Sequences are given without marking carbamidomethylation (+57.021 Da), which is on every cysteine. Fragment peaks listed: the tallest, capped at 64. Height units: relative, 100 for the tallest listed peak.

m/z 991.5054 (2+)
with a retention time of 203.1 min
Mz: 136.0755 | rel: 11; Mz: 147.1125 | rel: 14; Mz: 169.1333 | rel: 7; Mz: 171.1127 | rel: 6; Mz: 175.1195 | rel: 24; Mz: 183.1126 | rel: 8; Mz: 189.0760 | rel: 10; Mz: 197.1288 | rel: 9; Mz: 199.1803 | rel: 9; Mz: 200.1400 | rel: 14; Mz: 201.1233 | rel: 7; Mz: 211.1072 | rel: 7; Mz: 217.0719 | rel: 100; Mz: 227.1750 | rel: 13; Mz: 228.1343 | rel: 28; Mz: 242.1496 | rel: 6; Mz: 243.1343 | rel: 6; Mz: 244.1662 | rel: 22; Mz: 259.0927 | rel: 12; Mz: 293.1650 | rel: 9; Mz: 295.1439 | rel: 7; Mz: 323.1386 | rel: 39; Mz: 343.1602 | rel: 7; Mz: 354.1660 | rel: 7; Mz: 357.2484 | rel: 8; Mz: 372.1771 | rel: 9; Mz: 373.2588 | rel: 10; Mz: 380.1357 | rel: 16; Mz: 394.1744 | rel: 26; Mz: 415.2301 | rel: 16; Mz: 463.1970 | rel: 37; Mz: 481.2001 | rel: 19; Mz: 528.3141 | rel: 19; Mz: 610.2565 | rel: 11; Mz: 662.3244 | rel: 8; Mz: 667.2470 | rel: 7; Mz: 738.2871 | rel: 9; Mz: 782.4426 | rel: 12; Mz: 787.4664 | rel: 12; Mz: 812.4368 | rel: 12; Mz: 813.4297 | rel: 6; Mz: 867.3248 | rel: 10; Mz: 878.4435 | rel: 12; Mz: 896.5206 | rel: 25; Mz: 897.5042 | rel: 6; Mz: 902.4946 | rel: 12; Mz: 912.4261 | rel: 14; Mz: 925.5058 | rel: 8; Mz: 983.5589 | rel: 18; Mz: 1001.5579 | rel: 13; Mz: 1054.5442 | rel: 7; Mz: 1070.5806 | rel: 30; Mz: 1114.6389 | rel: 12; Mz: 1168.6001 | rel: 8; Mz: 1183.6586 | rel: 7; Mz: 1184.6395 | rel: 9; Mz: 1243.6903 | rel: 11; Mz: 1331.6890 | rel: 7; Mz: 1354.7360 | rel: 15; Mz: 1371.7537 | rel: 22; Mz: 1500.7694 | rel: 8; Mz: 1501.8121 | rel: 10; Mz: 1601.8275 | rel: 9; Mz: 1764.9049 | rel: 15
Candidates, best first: {"(+27.99)-FFASFGNLSSPTAVLGNPK": 0.85}
PTMs: formylation on the N-terminus
Monoisotopic mass: 1980.9945 Da
Error: +0.9 ppm
Matched intensity: 37%
Identified fragments: 147.1125 (y1), 244.1662 (y2), 415.2301 (y4), 528.3141 (y5), 896.5206 (y9), 983.5589 (y10), 1070.5806 (y11), 1183.6586 (y12), 1354.7360 (y14), 1501.8121 (y15), 323.1386 (b2), 394.1744 (b3), 481.2001 (b4), 912.4261 (b8), 782.4426 (y8-17), 463.1970 (b4-18), 610.2565 (b5-18), 295.1439 (a2)

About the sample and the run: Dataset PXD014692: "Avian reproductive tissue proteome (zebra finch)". Organism of origin: Taeniopygia guttata. Recorded for this sample: run type: fraction series; extract: RIPA buffer protein extract, SDS-PAGE in-gel tryptic digest. Proteolysis was carried out with trypsin. MS/MS on Q Exactive, fragmentation by HCD.